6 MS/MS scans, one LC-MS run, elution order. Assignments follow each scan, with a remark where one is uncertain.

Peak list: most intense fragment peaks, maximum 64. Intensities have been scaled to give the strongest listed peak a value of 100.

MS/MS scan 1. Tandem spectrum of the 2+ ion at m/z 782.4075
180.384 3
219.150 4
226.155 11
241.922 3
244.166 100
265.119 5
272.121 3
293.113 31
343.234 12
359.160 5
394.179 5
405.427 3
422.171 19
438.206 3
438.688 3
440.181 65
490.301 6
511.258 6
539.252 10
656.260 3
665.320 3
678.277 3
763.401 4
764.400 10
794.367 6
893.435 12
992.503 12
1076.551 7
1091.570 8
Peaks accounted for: 665.320 (y6) | 794.367 (y7 +E) | 893.435 (y8 +V) | 992.503 (y9 +V) | 1091.570 (y10 +V) | 359.160 (b3 +DKD)
Putative peptide: DKDIVVVESSTSQR with an M+1 precursor
Est. probability: 90%
Calculated monoisotopic mass: 1561.7948 Da
From protein: Probable DNA double-strand break repair Rad50 ATPase (rad50, O67124)
Measured neutral mass: 1562.800 Da (M+1 peak)
Residues the ladder does not order: D1-D3, S9-R14

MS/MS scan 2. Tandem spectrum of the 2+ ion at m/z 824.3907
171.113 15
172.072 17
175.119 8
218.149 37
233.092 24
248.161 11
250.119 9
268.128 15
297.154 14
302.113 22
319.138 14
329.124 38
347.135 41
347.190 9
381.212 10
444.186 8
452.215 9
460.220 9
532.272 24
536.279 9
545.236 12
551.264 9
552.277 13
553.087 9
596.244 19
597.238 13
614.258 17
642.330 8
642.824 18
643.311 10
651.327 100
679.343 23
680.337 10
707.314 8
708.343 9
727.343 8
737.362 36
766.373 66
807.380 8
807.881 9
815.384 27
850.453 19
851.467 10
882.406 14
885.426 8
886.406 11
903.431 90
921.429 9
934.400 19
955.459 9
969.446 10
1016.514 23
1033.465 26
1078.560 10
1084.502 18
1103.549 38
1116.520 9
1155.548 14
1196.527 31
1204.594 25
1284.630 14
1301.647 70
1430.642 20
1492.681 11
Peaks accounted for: 218.149 (y2 +AK) | 347.190 (y3 +E) | 532.272 (y5 +GQ) | 679.343 (y6 +F) | 766.373 (y7 +S) | 903.431 (y8 +H) | 452.215 (y8^2+) | 1016.514 (y9 +L) | 1103.549 (y10 +S) | 552.277 (y10^2+) | 1204.594 (y11 +T) | 1301.647 (y12 +P) | 651.327 (y12^2+) | 708.343 (y13^2+ +N) | 233.092 (b2 +[Formyl]-FG) | 347.135 (b3 +N) | 444.186 (b4 +P) | 545.236 (b5 +T) | 882.406 (b8 +SLH) | 969.446 (b9 +S) | 1116.520 (b10 +F) | 1430.642 (b13 +GQE) | 885.426 (y8-H2O) | 886.406 (y8-NH3) | 1284.630 (y12-NH3) | 642.330 (y12-H2O^2+) | 329.124 (b3-H2O) | 614.258 (b6-H2O) | 727.343 (b7-H2O) | 707.314 (b13-NH3^2+) | 319.138 (a3) | 815.384 (parent-H2O^2+) | 172.072 (internal GN) | 536.279 (internal PTSLH)
Putative peptide: [Formyl]-FGNPTSLHSFGQEAK
Est. probability: 75%
Also possible: other [25%]
Measured neutral mass: 1646.767 Da

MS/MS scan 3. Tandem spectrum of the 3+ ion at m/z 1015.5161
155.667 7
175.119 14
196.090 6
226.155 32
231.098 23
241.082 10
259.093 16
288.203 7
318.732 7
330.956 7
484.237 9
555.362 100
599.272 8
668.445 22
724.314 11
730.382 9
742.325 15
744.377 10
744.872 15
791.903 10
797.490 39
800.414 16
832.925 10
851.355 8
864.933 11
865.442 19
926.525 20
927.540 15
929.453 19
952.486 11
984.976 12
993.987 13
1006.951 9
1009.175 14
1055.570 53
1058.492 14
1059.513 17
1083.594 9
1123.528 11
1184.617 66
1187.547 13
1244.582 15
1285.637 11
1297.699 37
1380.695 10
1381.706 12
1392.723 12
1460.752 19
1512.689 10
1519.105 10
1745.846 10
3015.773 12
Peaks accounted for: 175.119 (y1 +R) | 288.203 (y2 +I) | 555.362 (y5 +PAV) | 668.445 (y6 +I) | 797.490 (y7 +E) | 926.525 (y8 +E) | 1055.570 (y9 +E) | 1184.617 (y10 +E) | 1297.699 (y11 +L) | 1460.752 (y12 +Y) | 259.093 (b2 +EE) | 484.237 (b4 +PK) | 742.325 (b6 +EE) | 929.453 (b16^2+) | 993.987 (b17^2+ +E) | 1058.492 (b18^2+ +E) | 1187.547 (b20^2+ +EE) | 241.082 (b2-H2O) | 724.314 (b6-H2O) | 984.976 (b17-H2O^2+) | 231.098 (a2) | 226.155 (internal PK)
Putative peptide: EEPKEEPKPLSDTTYLEEEEIPAVIR with an M+3 precursor
Est. probability: 99%
Calculated monoisotopic mass: 3040.5128 Da
From protein: Cell division protein FtsZ (ftsZ, O66809)
Measured neutral mass: 3043.526 Da (M+3 peak)
Residues the ladder does not order: P3-K4, P7-T14, P22-V24

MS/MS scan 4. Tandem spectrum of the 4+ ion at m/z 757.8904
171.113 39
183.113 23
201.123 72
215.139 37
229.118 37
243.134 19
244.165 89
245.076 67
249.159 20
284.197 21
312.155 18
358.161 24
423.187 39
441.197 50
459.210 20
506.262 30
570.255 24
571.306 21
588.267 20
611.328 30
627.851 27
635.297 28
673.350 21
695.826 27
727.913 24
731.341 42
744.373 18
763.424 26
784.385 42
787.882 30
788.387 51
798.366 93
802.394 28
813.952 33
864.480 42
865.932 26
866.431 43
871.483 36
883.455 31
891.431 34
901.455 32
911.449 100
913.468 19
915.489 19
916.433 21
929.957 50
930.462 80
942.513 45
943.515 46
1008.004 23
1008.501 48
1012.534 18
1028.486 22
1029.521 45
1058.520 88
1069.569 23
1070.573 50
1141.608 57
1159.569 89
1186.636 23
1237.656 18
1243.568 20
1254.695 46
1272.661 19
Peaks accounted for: 891.431 (y9) | 1028.486 (y10 +H) | 1243.568 (y13 +GSA) | 695.826 (y14^2+ +F) | 731.341 (y15^2+ +A) | 787.882 (y16^2+ +L) | 865.932 (y18^2+ +GV) | 901.455 (y19^2+ +A) | 929.957 (y20^2+ +G) | 1008.004 (y22^2+ +GV) | 171.113 (b2 +AV) | 284.197 (b3 +I) | 913.468 (b10) | 1012.534 (b11 +V) | 1069.569 (b12 +G) | 788.387 (y16^2+ 13C) | 866.431 (y18^2+ 13C) | 930.462 (y20^2+ 13C) | 1008.501 (y22^2+ 13C) | 1070.573 (b12 13C)
Putative peptide: AVISGGNSLNVGVGAGVLAFGSAHGGALEDAMK with an M+2 precursor
Est. probability: 90%
Calculated monoisotopic mass: 3025.5291 Da
From protein: citrate synthase (unknown stereospecificity) (gltA, O66541)
Measured neutral mass: 3027.532 Da (M+2 peak)
Residues the ladder does not order: A1-V2, S4-N10, G16-V17, G21-A23, G25-K33

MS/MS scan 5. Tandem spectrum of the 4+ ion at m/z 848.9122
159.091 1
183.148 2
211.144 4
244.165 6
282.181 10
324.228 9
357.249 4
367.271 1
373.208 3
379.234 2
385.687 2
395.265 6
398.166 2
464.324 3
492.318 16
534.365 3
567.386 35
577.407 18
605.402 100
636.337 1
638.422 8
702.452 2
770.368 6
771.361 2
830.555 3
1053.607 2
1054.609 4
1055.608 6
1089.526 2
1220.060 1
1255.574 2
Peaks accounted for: 373.208 (y3 +PEK) | 770.368 (y7) | 385.687 (y7^2+) | 1220.060 (b23^2+) | 1255.574 (b24^2+ +A) | 159.091 (immonium W)
Putative peptide: GAGWAVEHGFGFPEDLQHIEGFGALPNADPEK
Est. probability: 60%
Also possible: other [40%]
Measured neutral mass: 3391.620 Da

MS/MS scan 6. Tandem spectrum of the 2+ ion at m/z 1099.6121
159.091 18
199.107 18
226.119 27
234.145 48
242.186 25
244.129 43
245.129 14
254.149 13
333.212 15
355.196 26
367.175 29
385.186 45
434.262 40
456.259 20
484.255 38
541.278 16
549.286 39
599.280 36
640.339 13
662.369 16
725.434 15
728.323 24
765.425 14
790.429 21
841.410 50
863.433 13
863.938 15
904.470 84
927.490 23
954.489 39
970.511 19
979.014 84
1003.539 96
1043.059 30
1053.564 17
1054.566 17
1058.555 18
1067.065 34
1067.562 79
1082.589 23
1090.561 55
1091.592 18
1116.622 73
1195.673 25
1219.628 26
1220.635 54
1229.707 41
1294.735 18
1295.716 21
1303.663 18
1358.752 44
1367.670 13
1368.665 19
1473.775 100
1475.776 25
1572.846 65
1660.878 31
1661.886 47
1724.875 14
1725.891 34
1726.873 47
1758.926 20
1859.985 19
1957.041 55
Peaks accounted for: 234.145 (y2 +SK) | 333.212 (y3 +V) | 434.262 (y4 +T) | 549.286 (y5 +D) | 662.369 (y6 +I) | 790.429 (y7 +Q) | 904.470 (y8 +N) | 1003.539 (y9 +V) | 1116.622 (y10 +I) | 1229.707 (y11 +L) | 1358.752 (y12 +E) | 1473.775 (y13 +D) | 1572.846 (y14 +V) | 1758.926 (y15 +W) | 1859.985 (y16 +T) | 1957.041 (y17 +P) | 979.014 (y17^2+) | 1043.059 (y18^2+ +K) | 242.186 (b2 +IK) | 725.434 (b6) | 1082.589 (b9 +DEL) | 1195.673 (b10 +I) | 1294.735 (b11 +V) | 970.511 (y17-NH3^2+) | 199.107 (internal PT) | 367.175 (internal PTW-H2O) | 385.186 (internal PTW) | 484.255 (internal PTWV) | 599.280 (internal PTWVD) | 728.323 (internal PTWVDE) | 159.091 (immonium W)
Putative peptide: IKPTWVDELIVNQIDTVSK
Est. probability: 99%
Calculated monoisotopic mass: 2197.1994 Da
From protein: Hydrogenase large subunit (mbhL1, O66895)
Measured neutral mass: 2197.210 Da
Residues the ladder does not order: S18-K19

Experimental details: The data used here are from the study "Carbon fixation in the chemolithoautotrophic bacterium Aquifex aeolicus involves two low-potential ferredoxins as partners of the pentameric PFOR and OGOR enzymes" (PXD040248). Organism: Aquifex aeolicus. Sample conditions: strain: VF5; material: cells; medium: SME mineral medium with thiosulfate under H2/CO2; time: late exponential phase; extract: total protein extract (5% SDS), S-Trap digestion. The sample was digested using trypsin. Instrument and fragmentation method: Q Exactive, HCD.